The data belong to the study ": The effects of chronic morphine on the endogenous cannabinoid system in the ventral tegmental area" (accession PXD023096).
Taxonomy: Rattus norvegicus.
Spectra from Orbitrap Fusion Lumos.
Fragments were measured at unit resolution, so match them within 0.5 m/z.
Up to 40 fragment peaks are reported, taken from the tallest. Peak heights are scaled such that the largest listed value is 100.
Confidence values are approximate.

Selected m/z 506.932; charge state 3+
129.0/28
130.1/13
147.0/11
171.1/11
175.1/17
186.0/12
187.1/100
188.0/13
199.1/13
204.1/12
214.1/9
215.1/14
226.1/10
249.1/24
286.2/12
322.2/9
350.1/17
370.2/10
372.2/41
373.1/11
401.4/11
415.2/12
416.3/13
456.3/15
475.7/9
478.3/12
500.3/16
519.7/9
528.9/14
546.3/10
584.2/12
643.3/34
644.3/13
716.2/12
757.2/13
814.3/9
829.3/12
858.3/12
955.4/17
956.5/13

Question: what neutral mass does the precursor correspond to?
Computed: 1517.774 Da. Method: (m/z − 1.00728) × 3.

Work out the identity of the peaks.
y1 at 147.0, y4 at 372.2, y5 at 500.3, y7 at 757.2, y8 at 858.3, y9 at 955.4, y9^2+ at 478.3, y10^2+ at 528.9, b2 at 215.1, y1-H2O at 129.0, b6-H2O at 643.3, a2 at 187.1, y4 isotope at 373.1, b6-H2O isotope at 644.3

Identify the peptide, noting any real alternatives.
- TLTM(+15.99)TPTEQKPGAK (99%)

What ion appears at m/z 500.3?
Ion y5 is the peak at m/z 500.3: the last 5 residues (KPGAK), charge 1+.

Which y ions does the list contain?
y1, y4, y5, y7, y8, y9 and y10.